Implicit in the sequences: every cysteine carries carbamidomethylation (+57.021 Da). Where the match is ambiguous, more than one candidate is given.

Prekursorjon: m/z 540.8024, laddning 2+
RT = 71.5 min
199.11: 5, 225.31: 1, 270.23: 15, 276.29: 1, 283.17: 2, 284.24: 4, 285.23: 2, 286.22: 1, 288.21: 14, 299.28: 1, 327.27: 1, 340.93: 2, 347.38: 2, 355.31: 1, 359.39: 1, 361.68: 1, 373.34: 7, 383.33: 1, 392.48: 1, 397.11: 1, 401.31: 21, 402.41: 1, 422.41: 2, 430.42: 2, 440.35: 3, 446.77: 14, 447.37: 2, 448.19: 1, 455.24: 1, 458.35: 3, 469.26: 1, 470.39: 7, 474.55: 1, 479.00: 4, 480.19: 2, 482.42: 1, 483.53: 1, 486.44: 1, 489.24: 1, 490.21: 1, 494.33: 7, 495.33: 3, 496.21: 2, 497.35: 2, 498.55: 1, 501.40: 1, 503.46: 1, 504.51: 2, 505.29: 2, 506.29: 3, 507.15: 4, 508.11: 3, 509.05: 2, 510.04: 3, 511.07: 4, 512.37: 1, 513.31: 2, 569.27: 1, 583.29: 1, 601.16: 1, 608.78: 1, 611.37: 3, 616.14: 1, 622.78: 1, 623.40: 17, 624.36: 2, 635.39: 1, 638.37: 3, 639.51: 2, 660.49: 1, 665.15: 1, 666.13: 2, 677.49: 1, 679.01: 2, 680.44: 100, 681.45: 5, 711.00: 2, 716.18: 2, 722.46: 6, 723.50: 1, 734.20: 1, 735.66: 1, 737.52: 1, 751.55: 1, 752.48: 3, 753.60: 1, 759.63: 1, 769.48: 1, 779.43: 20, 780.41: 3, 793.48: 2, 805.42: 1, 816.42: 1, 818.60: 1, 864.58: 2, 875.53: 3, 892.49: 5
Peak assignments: {"b2-H2O": 199.11, "b3-H2O": 270.23, "b3": 288.21, "y6++": 340.93, "b4": 401.31, "b4 13C": 402.41, "y4": 470.39, "b6": 611.37, "y6": 680.44, "y6 13C": 681.45, "y7": 793.48, "y8": 864.58}
Leading candidate: DTAIPLPPEK
Probability: 99%
Precursor error: +3.7 ppm; Cleavages seen: 4 of 9; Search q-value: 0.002; Neutral mass: 1079.590 Da

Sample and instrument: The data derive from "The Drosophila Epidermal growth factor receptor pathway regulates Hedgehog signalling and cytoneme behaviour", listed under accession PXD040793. This sample is of Drosophila melanogaster origin. The study asks how the EGFR pathway regulates Hedgehog signalling and cytoneme behaviour in Drosophila epithelia, with a focus on the Hh co-receptor Ihog. To find Ihog-binding proteins, larvae expressing Ihog-RFP or RFP alone were lysed, the tagged proteins were pulled down with RFP-Trap beads, and the co-precipitated proteins were identified by LC-MS/MS. Sample details: material: whole larvae; genotype: act-Gal4, Gal80ts > UAS-Ihog-RFP; treatment: RFP-Trap pull-down of Ihog-RFP; time: 18 h transgene expression; extract: RFP-Trap immunoprecipitate. The sample was digested using trypsin. The mass spectrometer used was LTQ Orbitrap Velos, with CID as the fragmentation method. The fragment scans are low resolution (about ±0.5 m/z).